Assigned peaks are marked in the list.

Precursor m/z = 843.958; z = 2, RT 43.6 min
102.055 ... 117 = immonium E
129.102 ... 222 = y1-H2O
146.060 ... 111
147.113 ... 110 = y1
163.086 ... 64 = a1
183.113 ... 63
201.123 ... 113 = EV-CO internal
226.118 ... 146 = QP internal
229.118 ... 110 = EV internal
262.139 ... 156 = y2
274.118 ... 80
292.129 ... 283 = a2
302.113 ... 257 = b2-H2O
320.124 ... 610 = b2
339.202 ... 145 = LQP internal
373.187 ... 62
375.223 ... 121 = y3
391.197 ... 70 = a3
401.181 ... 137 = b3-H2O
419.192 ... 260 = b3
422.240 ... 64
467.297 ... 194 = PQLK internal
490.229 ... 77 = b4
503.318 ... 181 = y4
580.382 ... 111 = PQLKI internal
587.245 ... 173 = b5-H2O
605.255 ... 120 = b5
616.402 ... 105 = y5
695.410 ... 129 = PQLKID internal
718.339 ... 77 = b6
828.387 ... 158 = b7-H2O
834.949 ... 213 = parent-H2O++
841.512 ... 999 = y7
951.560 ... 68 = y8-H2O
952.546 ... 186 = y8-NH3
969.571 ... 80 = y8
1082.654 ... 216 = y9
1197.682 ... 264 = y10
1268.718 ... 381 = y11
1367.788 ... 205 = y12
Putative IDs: {"W(kyn)EVADLQPQLKIDK": 0.65, "EW(kyn)VADLQPQLKIDK": 0.25}
Measured neutral mass: 1685.901 Da

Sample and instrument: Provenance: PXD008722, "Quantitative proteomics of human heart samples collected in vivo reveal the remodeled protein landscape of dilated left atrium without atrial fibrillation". Sampled organism(s): Homo sapiens. Recorded for this sample: material: right atrium biopsy; clinical group: mitral valve regurgitation; fraction: 9. For digestion, trypsin was used. Instrument = Q Exactive; fragmentation = HCD.